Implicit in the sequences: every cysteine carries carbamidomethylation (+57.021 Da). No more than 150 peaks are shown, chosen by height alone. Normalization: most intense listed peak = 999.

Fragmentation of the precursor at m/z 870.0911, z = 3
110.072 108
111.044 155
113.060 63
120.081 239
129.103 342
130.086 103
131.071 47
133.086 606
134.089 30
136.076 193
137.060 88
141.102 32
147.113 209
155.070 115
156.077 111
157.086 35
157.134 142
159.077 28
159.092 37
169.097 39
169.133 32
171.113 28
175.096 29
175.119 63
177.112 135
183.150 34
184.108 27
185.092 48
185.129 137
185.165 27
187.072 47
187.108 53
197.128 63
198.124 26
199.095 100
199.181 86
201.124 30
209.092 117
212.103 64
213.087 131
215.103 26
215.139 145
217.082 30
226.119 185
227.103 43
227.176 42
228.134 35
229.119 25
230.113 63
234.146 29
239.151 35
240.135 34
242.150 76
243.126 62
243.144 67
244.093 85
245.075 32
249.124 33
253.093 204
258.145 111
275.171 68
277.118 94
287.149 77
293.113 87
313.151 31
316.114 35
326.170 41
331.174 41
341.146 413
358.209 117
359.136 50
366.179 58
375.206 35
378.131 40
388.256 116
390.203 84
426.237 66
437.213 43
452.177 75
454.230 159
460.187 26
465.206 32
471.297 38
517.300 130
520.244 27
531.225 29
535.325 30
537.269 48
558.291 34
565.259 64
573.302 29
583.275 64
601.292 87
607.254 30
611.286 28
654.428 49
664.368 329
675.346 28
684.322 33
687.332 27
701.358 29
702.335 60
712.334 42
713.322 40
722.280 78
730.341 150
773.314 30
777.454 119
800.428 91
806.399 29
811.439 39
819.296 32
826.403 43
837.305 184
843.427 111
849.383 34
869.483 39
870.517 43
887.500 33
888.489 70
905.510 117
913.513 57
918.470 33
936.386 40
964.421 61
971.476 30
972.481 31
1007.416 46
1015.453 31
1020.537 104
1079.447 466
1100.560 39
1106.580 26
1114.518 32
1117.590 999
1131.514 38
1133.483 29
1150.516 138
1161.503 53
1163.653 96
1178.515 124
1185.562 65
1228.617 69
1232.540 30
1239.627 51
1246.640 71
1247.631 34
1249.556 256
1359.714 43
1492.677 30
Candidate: NKPNM(ox)TFDDVALEPDQIFELQK [0.99]
Formula: C115H178N28O39S | Calculated mass: 2607.2527 Da | Mass error: -0.5 ppm | Matched intensity: 46% | Backbone bonds with an ion: 15 of 21 | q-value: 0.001 | Measured neutral mass: 2607.251 Da
Ion assignments:
- 120.081: imm(F)
- 129.103: y1-H2O
- 130.086: y1-NH3
- 147.113: y1
- 226.119: b2-NH3
- 243.144: b2
- 258.145: y2-NH3
- 275.171: y2
- 341.146: internal-PDQ
- 359.136: internal-PNM(ox)
- 378.131: internal-FDD
- 388.256: y3
- 390.203: internal-IFE
- 437.213: b4-NH3
- 454.230: internal-PDQI
- 460.187: internal-PNM(ox)T
- 517.300: y4
- 531.225: b9-H2O++
- 607.254: internal-PNM(ox)TF
- 664.368: y5
- 722.280: internal-PNM(ox)TFD
- 730.341: internal-PDQIFE
- 777.454: y6
- 887.500: y7-H2O
- 888.489: y7-NH3
- 905.510: y7
- 964.421: b8
- 1015.453: b9-CH4SO
- 1020.537: y8
- 1079.447: b9
- 1100.560: y9-NH3
- 1114.518: b10-CH4SO
- 1117.590: y9
- 1150.516: a10
- 1178.515: b10
- 1185.562: b11-CH4SO
- 1228.617: y10-H2O
- 1246.640: y10
- 1249.556: b11
- 1359.714: y11

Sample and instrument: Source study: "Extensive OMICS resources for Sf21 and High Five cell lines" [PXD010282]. Species in the dataset: Spodoptera frugiperda and Trichoplusia ni. Conditions of this sample: strain: Sf21; material: cells; extract: tryptic peptides, high pH reversed-phase prefractionated; method: MaxQuant Andromeda peak list, HCD FTMS. Proteins were cut into peptides with trypsin. Charge deconvolution was applied to those fragments whose charge was readable.